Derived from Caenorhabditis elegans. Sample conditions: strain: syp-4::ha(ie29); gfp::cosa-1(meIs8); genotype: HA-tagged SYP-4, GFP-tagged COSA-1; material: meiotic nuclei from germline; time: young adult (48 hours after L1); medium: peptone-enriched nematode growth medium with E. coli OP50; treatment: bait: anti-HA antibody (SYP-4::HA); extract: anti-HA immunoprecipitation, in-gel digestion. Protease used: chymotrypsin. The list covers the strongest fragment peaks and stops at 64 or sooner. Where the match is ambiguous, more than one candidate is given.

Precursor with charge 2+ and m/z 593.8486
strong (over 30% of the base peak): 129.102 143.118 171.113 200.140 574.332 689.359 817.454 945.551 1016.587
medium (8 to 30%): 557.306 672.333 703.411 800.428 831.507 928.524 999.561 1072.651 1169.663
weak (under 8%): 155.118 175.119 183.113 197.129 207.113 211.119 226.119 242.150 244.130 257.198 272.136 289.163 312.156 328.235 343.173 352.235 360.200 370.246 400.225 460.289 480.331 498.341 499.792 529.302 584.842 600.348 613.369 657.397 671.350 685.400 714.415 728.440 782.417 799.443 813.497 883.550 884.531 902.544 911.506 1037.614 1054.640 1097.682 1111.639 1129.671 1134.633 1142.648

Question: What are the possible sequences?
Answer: GIAKKDTIARN
Reliability: 99%
Other contenders: -

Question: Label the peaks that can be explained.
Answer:
143.12,a2+
171.11,b2+
200.14,internal-AK
242.15,b3+
244.13,internal-KD
257.20,internal-KK
272.14,y2-NH3+
289.16,y2+
328.24,internal-AKK
343.17,y3-NH3+
352.24,b4-H2O+
360.20,y3+
370.25,b4+
400.23,y7-H2O++
480.33,b5-H2O+
498.34,b5+
499.79,y9-H2O++
557.31,y5-NH3+
574.33,y5+
584.84,prec-H2O++
613.37,b6+
671.35,y6-H2O+
672.33,y6-NH3+
689.36,y6+
714.42,b7+
799.44,y7-H2O+
800.43,y7-NH3+
817.45,y7+
928.52,y8-NH3+
945.55,y8+
999.56,y9-NH3+
1016.59,y9+
1037.61,b10-NH3+
1054.64,b10+
1129.67,y10+

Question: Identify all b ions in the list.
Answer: b2, b3, b4, b5, b6, b7 and b10.

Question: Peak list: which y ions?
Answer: y2, y3, y5, y6, y7, y8, y9 and y10.

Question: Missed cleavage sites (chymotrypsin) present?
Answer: None were missed.

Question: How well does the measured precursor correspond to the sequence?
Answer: The calculated m/z equals 593.8488; accordingly, the error equals -0.3 ppm.